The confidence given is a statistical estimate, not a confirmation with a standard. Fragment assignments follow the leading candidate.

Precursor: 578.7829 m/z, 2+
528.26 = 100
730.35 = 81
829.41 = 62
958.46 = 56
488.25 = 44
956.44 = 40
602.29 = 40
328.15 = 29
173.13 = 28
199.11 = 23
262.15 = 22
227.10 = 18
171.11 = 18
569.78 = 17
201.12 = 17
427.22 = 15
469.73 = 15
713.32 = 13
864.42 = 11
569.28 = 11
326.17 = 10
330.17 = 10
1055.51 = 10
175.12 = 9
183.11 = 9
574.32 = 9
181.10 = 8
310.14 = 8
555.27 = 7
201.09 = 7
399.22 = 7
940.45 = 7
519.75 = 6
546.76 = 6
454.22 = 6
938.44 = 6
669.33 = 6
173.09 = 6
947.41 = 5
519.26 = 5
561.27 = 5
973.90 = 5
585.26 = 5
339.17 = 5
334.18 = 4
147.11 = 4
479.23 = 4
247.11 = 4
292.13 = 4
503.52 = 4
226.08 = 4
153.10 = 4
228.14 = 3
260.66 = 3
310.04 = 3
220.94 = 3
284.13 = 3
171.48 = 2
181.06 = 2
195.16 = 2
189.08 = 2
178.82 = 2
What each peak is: y9++ = 528.26; y6 = 730.35; y7 = 829.41; y8 = 958.46; y4 = 488.25; y5 = 602.29; b3 = 328.15; b2 = 199.11; y2 = 262.15; int. PE = 227.10; a2 = 171.11; prec-H2O++ = 569.78; b4 = 427.22; y6-NH3 = 713.32; int. PEV = 326.17; y9 = 1055.51; y1 = 175.12; b2-H2O = 181.10; b3-H2O = 310.14; a4 = 399.22; y8-H2O = 940.45; y9-NH3++ = 519.75; b6 = 669.33; y9-H2O++ = 519.26; y5-NH3 = 585.26; int. VQ = 228.14
Plausible peptides:
- TPEVQNPESR [confident]
Mods: none; Monoisotopic mass: 1155.5520 Da; Precursor mass error: -0.7 ppm; Matched intensity: 70%; Backbone bonds with an ion: 8 of 9; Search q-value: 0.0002; Neutral mass: 1155.551 Da

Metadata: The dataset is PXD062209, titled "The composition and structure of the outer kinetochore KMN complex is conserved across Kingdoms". Species of origin: Arabidopsis thaliana. The proteins underwent trypsin digestion. Acquisition was done on Q Exactive.